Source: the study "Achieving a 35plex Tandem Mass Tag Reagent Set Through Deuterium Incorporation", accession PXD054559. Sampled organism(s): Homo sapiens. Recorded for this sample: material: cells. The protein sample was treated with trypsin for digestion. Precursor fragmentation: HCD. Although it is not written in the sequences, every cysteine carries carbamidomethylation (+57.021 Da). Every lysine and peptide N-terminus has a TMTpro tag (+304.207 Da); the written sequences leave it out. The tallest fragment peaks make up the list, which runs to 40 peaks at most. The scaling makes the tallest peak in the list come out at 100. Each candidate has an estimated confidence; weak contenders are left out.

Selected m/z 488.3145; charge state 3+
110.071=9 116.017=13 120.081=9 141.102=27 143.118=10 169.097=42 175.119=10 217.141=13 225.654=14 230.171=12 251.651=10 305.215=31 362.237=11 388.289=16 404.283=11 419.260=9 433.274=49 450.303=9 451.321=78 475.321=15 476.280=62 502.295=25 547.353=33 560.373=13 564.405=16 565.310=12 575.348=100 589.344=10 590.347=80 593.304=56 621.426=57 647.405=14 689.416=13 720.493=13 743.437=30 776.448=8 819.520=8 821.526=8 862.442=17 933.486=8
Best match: NGVPAVGLK - confident, 99%
Modified residues: only the fixed ones; Formula: C54[13C]14H117N13[15N]4O17; Monoisotopic mass: 1461.9164 Da; Precursor mass error: +3.6 ppm; Cleavages seen: 7 of 8; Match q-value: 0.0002; Protein match: Coatomer subunit alpha (COPA, P53621); Protein positions: 994-1002; Species: Homo sapiens; Residues whose order the peaks leave open: P4-A5
Identified fragments: 451.321 is y1, 564.405 is y2, 621.426 is y3, 720.493 is y4, 419.260 is b1, 476.280 is b2, 575.348 is b3, 743.437 is b5, 547.353 is a3, 141.102 is int. PA-CO, 169.097 is int. PA, 305.215 is intact tag